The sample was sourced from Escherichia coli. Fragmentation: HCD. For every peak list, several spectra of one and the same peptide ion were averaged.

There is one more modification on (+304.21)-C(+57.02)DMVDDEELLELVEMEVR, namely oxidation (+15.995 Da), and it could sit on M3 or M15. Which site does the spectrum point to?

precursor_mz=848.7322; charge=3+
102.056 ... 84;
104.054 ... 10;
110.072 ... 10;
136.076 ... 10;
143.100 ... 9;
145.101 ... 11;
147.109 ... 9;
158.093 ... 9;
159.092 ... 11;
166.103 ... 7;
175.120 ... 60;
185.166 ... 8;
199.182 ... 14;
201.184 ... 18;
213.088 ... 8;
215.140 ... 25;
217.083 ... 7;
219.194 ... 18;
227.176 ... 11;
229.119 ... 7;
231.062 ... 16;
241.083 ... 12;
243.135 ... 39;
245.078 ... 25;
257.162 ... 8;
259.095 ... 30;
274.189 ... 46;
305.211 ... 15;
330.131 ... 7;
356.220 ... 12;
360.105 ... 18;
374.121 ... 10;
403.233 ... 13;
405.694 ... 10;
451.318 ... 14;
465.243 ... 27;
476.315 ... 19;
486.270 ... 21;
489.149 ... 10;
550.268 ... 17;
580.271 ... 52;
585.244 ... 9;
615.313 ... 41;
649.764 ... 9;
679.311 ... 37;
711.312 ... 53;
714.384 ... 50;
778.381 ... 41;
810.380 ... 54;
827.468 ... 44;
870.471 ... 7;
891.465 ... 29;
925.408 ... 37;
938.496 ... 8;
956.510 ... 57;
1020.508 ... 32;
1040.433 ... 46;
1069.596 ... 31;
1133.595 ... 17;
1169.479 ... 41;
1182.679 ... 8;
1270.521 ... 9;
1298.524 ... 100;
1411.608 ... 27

Agreement with b3 at 711.312, b4 at 810.380 and b8 at 1298.524 is found for M15 but not for M3. The position is M15, as in (+304.21)-C(+57.02)DMVDDEELLELVEM(+15.99)EVR.

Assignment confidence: 0.99
Fragment matches:
mz,ion
102.056,imm(E)
104.054,imm(M)
158.093,y1-17
175.120,y1
199.182,int. LL-28
215.140,int. EL-28
217.083,int. DE-28
227.176,int. LL
229.119,int. VE
231.062,int. DD
241.083,int. EE-18
243.135,int. EL
245.078,int. DE
257.162,y2-17
259.095,int. EE
274.189,y2
305.211,tag ion
330.131,int. VDD
356.220,int. ELL
360.105,int. DDE
374.121,int. DEE
403.233,y3
465.243,b1
486.270,y4-64
489.149,int. DDEE
550.268,y4
580.271,b2
615.313,y5-64
679.311,y5
711.312,b3
714.384,y6-64
778.381,y6
810.380,b4
827.468,y7-64
891.465,y7
925.408,b5
956.510,y8-64
1020.508,y8
1040.433,b6
1069.596,y9-64
1133.595,y9
1169.479,b7
1182.679,y10-64
1270.521,a8
1298.524,b8
1411.608,b9